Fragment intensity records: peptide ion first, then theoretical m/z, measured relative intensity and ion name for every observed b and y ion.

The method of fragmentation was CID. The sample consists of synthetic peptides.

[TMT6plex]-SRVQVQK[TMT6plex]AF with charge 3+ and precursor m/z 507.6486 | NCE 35
166.086|1999 "y1"
237.123|3999 "y2"
286.690|1333 "b3^2+"
317.202|666 "b1"
350.719|3332 "b4^2+"
400.253|1999 "b5^2+"
411.258|666 "y5^2+"
464.282|5331 "b6^2+"
473.303|1333 "b2"
475.287|1999 "y6^2+"
572.372|2666 "b3"
594.381|9999 "y3"
602.872|1333 "y8^2+"
678.430|1333 "b8^2+"
700.430|666 "b4"
722.440|7997 "y4"
799.499|1333 "b5"
821.508|3332 "y5"
927.557|1333 "b6"
1048.635|1333 "y7"

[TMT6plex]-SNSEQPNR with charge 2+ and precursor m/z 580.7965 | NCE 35
175.119|600 "y1"
289.162|100 "y2"
317.202|1000 "b1"
386.215|1200 "y3"
431.245|1000 "b2"
514.273|7499 "y4"
518.277|1500 "b3"
643.316|400 "y5"
647.320|9999 "b4"
730.348|700 "y6"
775.378|7900 "b5"
844.391|500 "y7"
872.431|400 "b6"
986.474|3401 "b7"

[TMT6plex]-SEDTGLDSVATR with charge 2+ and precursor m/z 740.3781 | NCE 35
317.202|400 "b1"
347.204|200 "y3"
446.272|1200 "y4"
533.304|9999 "y5"
561.272|7997 "b3"
648.331|400 "y6"
662.319|600 "b4"
719.341|1200 "b5"
761.415|100 "y7"
818.437|700 "y8"
832.425|700 "b6"
919.484|7001 "y9"
947.452|8500 "b7"
1034.511|1700 "y10"
1133.552|800 "b9"
1163.554|500 "y11"
1204.589|700 "b10"
1305.637|500 "b11"

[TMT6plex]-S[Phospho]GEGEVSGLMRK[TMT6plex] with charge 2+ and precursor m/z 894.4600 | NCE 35
376.276|8798 "y1"
397.169|2099 "b1"
460.781|600 "y6^2+"
510.315|800 "y7^2+"
532.377|2600 "y2"
574.837|1000 "y8^2+"
583.233|3300 "b3"
603.347|3100 "y9^2+"
640.254|2300 "b4"
663.417|2800 "y3"
667.869|800 "y10^2+"
696.379|9999 "y11^2+"
706.826|4599 "b11^2+"
769.297|3999 "b5"
776.501|900 "y4"
833.523|5600 "y5"
868.365|3899 "b6"
920.555|3798 "y6"
955.397|300 "b7"
1012.419|400 "b8"
1019.623|5800 "y7"
1125.503|1000 "b9"
1148.666|1500 "y8"
1205.687|7699 "y9"
1256.543|3401 "b10"
1334.730|600 "y10"
1391.751|4499 "y11"
1412.644|2700 "b11"

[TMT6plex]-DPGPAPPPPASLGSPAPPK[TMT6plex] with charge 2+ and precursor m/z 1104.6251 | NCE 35
345.197|1700 "b1"
376.276|2700 "y1"
442.250|200 "b2"
473.328|800 "y2"
499.271|700 "b3"
570.381|6601 "y3"
596.324|500 "b4"
641.418|500 "y4"
667.361|6201 "b5"
674.395|1600 "y12^2+"
722.922|800 "y13^2+"
738.471|2700 "y5"
764.414|1100 "b6"
771.448|6899 "y14^2+"
806.967|100 "y15^2+"
825.503|600 "y6"
855.493|100 "y16^2+"
861.467|500 "b7"
882.525|1800 "y7"
884.004|500 "y17^2+"
932.530|9999 "y18^2+"
958.520|400 "b8"
995.609|700 "y8"
1055.572|100 "b9"
1082.641|800 "y9"
1126.609|700 "b10"
1213.641|400 "b11"
1250.731|600 "y11"
1326.725|1100 "b12"
1347.783|1700 "y12"
1383.747|400 "b13"
1444.836|2199 "y13"
1470.779|1899 "b14"
1541.889|7099 "y14"
1612.926|200 "y15"
1638.869|4099 "b16"
1709.979|300 "y16"
1767.000|100 "y17"
1864.053|1899 "y18"

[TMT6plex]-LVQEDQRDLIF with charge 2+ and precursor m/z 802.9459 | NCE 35
343.254|1200 "b1"
442.323|1200 "b2"
549.809|500 "b7^2+"
570.381|900 "b3"
607.322|3401 "b8^2+"
663.382|3000 "y5"
699.424|1300 "b4"
720.406|7299 "b10^2+"
791.441|6000 "y6"
814.451|9999 "b5"
906.468|600 "y7"
942.509|400 "b6"
1035.510|300 "y8"
1163.569|700 "y9"
1262.638|1100 "y10"
1326.721|200 "b9"

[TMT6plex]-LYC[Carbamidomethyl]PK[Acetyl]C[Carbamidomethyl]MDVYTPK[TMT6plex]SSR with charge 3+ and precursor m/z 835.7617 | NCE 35
343.254|1800 "b1"
349.183|300 "y3"
402.250|1100 "y5^2+"
452.774|600 "y6^2+"
467.257|600 "b5^2+"
506.318|1899 "b2"
534.306|1000 "y7^2+"
547.272|600 "b6^2+"
583.840|9599 "y8^2+"
612.792|100 "b7^2+"
641.354|600 "y9^2+"
666.348|4299 "b3"
670.306|400 "b8^2+"
706.441|1600 "y4"
719.840|300 "b9^2+"
763.401|300 "b4"
786.889|2500 "y11^2+"
801.372|400 "b10^2+"
803.494|9999 "y5"
871.942|300 "y12^2+"
900.422|300 "b12^2+"
904.541|2199 "y6"
920.468|5400 "y13^2+"
933.507|3000 "b5"
1000.484|3300 "y14^2+"
1067.605|3100 "y7"
1079.051|300 "b13^2+"
1082.015|4499 "y15^2+"
1093.537|800 "b6"
1122.567|400 "b14^2+"
1166.083|1400 "b15^2+"
1166.673|3100 "y8"
1224.578|500 "b7"
1281.700|900 "y9"
1339.605|5400 "b8"
1412.740|700 "y10"
1438.673|600 "b9"
1572.771|500 "y11"
1601.736|200 "b10"
1702.784|200 "b11"
1742.877|100 "y12"
1839.929|200 "y13"

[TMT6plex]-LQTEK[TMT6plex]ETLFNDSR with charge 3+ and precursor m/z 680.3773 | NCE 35
262.151|4284 "y2"
343.254|357 "b1"
471.313|357 "b2"
529.834|357 "b5^2+"
594.355|1071 "b6^2+"
638.289|179 "y5"
644.879|536 "b7^2+"
669.864|357 "y9^2+"
701.403|1071 "b4"
774.956|536 "b9^2+"
784.910|357 "y11^2+"
831.977|893 "b10^2+"
848.939|714 "y12^2+"
852.421|357 "y7"
889.490|9999 "b11^2+"
933.006|714 "b12^2+"

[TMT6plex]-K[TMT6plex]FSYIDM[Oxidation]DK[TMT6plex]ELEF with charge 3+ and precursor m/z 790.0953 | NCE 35
367.752|455 "b2^2+"
411.268|909 "b3^2+"
492.800|2046 "b4^2+"
549.342|2727 "b5^2+"
587.428|682 "b1"
606.855|9999 "b6^2+"
636.305|227 "y8^2+"
680.373|909 "b7^2+"
692.847|5455 "y9^2+"
737.886|5227 "b8^2+"
774.379|455 "y10^2+"
821.529|227 "b3"
894.513|3637 "y5"
916.515|909 "b9^2+"
981.036|1364 "b10^2+"
984.592|682 "b4"
1009.540|1136 "y6"
1037.578|682 "b11^2+"
1097.676|909 "b5"
1102.100|682 "b12^2+"
1156.576|1819 "y7"
1212.703|455 "b6"
1271.603|682 "y8"
1384.687|227 "y9"

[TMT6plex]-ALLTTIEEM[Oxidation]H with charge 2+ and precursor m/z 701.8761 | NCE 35
301.207|1277 "b1"
303.112|1277 "y2"
388.168|1383 "y6^2+"
414.291|3403 "b2"
432.155|1170 "y3"
438.692|106 "y7^2+"
495.234|213 "y8^2+"
527.375|2340 "b3"
551.776|851 "y9^2+"
561.197|1915 "y4"
628.423|2446 "b4"
674.281|9999 "y5"
729.471|3403 "b5"
775.329|745 "y6"
842.555|5000 "b6"
876.377|1064 "y7"
971.597|6913 "b7"
989.461|851 "y8"
1100.640|9042 "b8"
1102.545|851 "y9"
1247.675|7870 "b9"

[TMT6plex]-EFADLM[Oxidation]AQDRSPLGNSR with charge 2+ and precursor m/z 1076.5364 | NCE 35
643.352|1666 "y6"
692.345|9999 "b4"
730.384|5000 "y7"
886.485|8334 "y8"
897.434|3332 "y16^2+"
1023.502|9999 "b7"
1266.587|8334 "b9"
1460.727|5000 "y13"

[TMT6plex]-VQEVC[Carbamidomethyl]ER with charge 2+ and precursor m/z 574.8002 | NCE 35
175.119|3200 "y1"
304.162|1300 "y2"
329.239|3401 "b1"
346.655|100 "y5^2+"
457.297|3501 "b2"
464.192|2199 "y3"
563.261|9999 "y4"
586.340|6699 "b3"
685.408|7099 "b4"
692.303|1800 "y5"
820.362|5200 "y6"
845.439|5097 "b5"
974.481|7797 "b6"

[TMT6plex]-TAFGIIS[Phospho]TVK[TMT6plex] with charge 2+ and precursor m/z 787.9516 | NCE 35
331.218|2500 "b1"
376.276|9999 "y1"
402.255|4099 "b2"
428.741|300 "y5^2+"
475.344|2900 "y2"
485.283|200 "y6^2+"
513.794|900 "y7^2+"
549.323|5600 "b3"
576.392|7797 "y3"
587.328|600 "y8^2+"
606.345|3100 "b4"
622.846|400 "y9^2+"
719.429|7699 "b5"
743.390|4399 "y4"
832.513|5400 "b6"
856.474|1500 "y5"
969.558|300 "y6"
999.511|100 "b7"
1026.580|2099 "y7"
1100.559|200 "b8"
1173.648|1700 "y8"
1199.627|3100 "b9"
1244.685|1000 "y9"